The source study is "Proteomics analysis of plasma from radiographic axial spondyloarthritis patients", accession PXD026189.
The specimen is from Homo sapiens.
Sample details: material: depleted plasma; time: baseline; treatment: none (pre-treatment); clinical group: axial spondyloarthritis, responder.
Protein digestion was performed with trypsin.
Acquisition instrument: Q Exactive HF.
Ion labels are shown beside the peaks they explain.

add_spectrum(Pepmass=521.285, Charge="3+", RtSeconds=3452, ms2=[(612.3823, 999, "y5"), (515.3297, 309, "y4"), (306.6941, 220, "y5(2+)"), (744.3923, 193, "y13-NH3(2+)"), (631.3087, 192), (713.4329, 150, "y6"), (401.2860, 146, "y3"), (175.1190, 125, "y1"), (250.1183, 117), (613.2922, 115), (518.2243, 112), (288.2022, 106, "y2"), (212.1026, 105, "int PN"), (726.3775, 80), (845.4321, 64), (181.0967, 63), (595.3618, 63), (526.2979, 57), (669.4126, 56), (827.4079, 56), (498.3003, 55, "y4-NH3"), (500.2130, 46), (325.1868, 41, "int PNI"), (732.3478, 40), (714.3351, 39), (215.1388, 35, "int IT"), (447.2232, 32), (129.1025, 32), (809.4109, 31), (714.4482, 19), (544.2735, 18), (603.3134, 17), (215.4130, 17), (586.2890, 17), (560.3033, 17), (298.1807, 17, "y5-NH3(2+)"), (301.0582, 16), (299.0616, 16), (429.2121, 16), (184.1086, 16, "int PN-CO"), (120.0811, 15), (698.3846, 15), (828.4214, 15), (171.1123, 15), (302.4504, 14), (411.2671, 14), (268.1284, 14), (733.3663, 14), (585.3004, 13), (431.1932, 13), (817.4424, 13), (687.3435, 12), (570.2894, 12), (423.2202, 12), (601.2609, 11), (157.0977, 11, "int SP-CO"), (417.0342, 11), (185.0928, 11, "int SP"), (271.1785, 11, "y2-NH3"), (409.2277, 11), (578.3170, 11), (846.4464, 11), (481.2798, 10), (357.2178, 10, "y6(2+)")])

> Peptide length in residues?
Its length is 14 residues.

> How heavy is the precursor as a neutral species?
(m/z − 1.00728) × 3 = 1560.833 Da.

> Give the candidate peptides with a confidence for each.
GSPMYSIITPNILR 99%

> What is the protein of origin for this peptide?
Complement C3 (C3, P01024), residues 22 to 35.

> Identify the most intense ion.
mz=612.3823; ion=y5; description=the last 5 residues (PNILR), charge 1+